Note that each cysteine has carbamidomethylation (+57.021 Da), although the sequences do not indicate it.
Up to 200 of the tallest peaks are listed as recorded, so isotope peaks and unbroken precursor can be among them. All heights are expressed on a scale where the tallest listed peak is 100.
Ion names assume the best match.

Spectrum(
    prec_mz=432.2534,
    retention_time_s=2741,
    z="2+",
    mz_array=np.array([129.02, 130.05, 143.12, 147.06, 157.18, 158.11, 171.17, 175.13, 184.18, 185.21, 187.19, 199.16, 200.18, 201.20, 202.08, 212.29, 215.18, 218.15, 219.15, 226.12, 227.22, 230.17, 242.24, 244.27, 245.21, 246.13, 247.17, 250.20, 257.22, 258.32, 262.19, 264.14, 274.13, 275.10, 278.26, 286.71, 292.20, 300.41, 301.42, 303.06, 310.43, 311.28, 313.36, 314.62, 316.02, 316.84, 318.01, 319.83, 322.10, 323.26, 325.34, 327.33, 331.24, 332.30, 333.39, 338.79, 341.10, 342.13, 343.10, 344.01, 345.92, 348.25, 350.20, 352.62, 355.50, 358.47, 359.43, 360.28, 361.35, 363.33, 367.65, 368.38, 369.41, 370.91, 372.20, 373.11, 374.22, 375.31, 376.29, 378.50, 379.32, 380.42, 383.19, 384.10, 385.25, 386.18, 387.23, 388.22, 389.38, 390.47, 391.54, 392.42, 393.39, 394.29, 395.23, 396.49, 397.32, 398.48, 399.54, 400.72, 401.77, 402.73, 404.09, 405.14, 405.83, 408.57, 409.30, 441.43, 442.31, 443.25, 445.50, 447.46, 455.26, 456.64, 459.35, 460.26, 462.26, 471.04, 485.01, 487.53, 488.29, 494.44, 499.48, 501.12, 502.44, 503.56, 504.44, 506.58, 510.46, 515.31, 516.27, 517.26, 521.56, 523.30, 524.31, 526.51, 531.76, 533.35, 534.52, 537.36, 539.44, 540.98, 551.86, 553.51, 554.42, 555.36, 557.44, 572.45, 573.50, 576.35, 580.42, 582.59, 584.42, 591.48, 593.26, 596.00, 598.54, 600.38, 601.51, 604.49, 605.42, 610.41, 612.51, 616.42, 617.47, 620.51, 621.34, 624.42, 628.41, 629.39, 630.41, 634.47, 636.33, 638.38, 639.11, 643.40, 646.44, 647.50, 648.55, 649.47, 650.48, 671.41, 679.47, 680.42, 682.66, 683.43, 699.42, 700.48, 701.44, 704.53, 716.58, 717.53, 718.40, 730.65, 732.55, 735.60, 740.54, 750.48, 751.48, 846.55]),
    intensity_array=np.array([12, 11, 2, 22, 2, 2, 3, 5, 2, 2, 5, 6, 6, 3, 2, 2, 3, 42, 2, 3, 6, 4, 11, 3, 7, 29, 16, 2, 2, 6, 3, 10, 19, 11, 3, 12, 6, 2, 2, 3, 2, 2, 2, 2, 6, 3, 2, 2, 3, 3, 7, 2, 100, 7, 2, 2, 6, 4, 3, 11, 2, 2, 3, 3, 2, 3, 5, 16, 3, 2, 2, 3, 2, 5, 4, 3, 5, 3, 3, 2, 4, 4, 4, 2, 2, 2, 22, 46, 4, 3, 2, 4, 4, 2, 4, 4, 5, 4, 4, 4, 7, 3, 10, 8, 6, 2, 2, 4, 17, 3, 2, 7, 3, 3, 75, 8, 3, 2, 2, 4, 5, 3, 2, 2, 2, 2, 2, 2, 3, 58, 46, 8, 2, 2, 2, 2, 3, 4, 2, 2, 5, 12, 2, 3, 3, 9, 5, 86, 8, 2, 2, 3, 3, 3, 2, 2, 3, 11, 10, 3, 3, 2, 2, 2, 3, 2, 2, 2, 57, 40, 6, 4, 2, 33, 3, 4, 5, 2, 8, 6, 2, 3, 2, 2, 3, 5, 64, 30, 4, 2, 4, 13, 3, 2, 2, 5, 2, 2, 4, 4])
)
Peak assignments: y1+ +K 147.06, y2+ +A 218.15, y3+ +I 331.24, y4+ +Q 459.35, y5+ +L 572.45, y5++ 286.71, b2+ +QY 292.20, b4+ +LQ 533.35, b5+ +I 646.44, y4-NH3+ 442.31, y5-NH3+ 555.36, b2-H2O+ 274.13, b3-H2O+ 387.23, b3-NH3+ 388.22, b4-H2O+ 515.31, b5-H2O+ 628.41, b6-H2O+ 699.42, a2+ 264.14, b3-NH3+ iso1 389.38, y4-NH3+ iso1 443.25, y4+ iso1 460.26, y5+ iso1 573.50, b5+ iso1 647.50, b6-H2O+ iso1 700.48
Proposed peptide: QYLQIAK (prob. 99%)
Modified residues: none
Calculated mass: 862.4913 Da
Precursor error: +1.1 ppm
Protein match: Peptide chain release factor 1 (prfA, Q601F9)
Residues: 34-40
Stretches of unproven order: Q1-Y2

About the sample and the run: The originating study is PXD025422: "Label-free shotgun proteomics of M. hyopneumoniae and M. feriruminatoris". Organisms in this study: Mesomycoplasma hyopneumoniae 232 and Mycoplasma feriruminatoris. Proteolysis: trypsin. Instrument = LTQ Orbitrap Velos; fragmentation = CID. Fragment masses are of low resolution, good to about 0.5 m/z.